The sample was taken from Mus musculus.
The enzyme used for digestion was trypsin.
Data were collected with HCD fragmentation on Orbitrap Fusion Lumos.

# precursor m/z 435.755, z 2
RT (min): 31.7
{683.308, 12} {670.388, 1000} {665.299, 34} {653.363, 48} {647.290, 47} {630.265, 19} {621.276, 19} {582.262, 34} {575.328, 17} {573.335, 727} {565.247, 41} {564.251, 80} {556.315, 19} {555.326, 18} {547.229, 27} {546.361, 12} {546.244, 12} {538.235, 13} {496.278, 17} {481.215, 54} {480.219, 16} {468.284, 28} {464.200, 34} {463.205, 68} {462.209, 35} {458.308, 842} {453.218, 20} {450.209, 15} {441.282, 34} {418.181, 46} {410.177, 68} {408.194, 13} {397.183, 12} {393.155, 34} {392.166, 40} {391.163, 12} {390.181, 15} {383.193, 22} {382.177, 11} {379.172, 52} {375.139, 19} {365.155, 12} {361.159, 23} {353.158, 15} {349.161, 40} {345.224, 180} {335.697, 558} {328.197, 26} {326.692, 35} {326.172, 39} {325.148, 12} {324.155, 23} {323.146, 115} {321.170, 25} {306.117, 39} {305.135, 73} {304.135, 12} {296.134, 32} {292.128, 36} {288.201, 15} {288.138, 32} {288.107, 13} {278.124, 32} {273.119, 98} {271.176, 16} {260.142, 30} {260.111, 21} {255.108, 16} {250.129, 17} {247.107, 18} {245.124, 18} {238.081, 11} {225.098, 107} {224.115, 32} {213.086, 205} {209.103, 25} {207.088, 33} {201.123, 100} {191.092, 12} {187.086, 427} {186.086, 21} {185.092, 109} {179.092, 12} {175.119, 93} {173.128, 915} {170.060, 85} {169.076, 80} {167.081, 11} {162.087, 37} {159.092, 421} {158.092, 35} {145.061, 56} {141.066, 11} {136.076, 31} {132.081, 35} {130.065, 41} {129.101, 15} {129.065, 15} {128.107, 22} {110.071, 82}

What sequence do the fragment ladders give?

The neutral mass calculated from the precursor m/z 435.755 and charge 2+ is 869.495 Da.

Beginning at water plus a proton (19.018), read the y ions from the C-terminus:
y1 175.119: +156.101 = R
y2 288.201: +113.082 = L/I
y3 345.224: +57.023 = G
y4 458.308: +113.084 = L/I
y5 573.335: +115.027 = D
y6 670.388: +97.053 = P
Delta (MH+ - last y): 200.11 = possibly L/I + S, or T + V

Partial sequence: [200.11]PDLGLR. Read L as L or I.

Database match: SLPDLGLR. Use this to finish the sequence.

The gap of 200.11 is SL, calculated 200.116.
Calculated mass 869.497 Da; observed 869.495 Da.

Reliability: very high
Identified fragments: 158.092 [y1-NH3], 173.128 [a2], 175.119 [y1], 185.092 [int. PD-CO], 201.123 [b2], 213.086 [int. PD], 271.176 [y2-NH3], 288.201 [y2], 326.172 [int. LPD], 326.692 [y6-H2O^2+], 328.197 [y3-NH3], 335.697 [y6^2+], 345.224 [y3], 383.193 [int. PDLG], 441.282 [y4-NH3], 458.308 [y4], 496.278 [int. PDLGL], 555.326 [y5-H2O], 573.335 [y5], 653.363 [y6-NH3], 670.388 [y6]